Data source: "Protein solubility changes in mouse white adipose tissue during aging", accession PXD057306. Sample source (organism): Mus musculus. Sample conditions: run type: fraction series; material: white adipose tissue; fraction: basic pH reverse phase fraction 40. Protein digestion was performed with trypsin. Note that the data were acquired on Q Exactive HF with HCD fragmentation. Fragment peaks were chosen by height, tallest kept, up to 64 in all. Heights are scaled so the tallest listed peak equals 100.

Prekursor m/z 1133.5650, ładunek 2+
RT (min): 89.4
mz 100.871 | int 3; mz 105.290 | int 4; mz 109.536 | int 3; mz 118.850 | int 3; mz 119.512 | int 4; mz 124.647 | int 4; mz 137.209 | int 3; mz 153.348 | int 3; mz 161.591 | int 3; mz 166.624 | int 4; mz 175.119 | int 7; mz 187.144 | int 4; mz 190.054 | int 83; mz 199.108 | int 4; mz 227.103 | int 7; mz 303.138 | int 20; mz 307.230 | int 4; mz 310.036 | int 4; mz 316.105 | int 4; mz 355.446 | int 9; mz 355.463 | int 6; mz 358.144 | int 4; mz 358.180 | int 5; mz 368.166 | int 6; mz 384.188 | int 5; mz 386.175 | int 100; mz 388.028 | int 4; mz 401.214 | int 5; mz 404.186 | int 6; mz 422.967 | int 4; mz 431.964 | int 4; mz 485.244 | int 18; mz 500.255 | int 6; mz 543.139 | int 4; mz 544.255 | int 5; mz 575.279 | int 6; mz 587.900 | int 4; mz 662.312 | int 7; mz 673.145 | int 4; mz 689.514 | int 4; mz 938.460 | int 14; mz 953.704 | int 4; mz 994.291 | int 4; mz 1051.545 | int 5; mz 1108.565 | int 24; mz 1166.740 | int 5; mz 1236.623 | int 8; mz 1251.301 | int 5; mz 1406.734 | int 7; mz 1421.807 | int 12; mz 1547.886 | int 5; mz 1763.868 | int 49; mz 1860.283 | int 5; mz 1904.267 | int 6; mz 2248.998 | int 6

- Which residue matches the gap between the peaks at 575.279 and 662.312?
  The gap is 87.033, which matches serine (S), residue mass 87.032.

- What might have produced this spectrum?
  [Acetyl]-M[Oxidation]LTVPEMGLQGLYISSSPER - 99%

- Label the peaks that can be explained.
  175.12: y(1); 190.05: b(1); 199.11: PE-CO internal; 227.10: PE internal; 303.14: b(2); 358.14: PEM internal; 384.19: y(3)-NH3; 386.18: b(3)-H2O; 401.21: y(3); 404.19: b(3); 485.24: b(4)-H2O; 575.28: y(5); 662.31: y(6); 938.46: y(8); 1051.55: y(9); 1108.57: y(10); 1236.62: y(11); 1406.73: y(13); 1763.87: y(16)

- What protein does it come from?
  Heat shock 70 kDa protein 12B (Hspa12b, Q9CZJ2), residues 1 to 20.

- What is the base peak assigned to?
  Peak m/z 386.175 -> b(3)-H2O: the first 3 residues (MLT), charge 1+ after loss of water.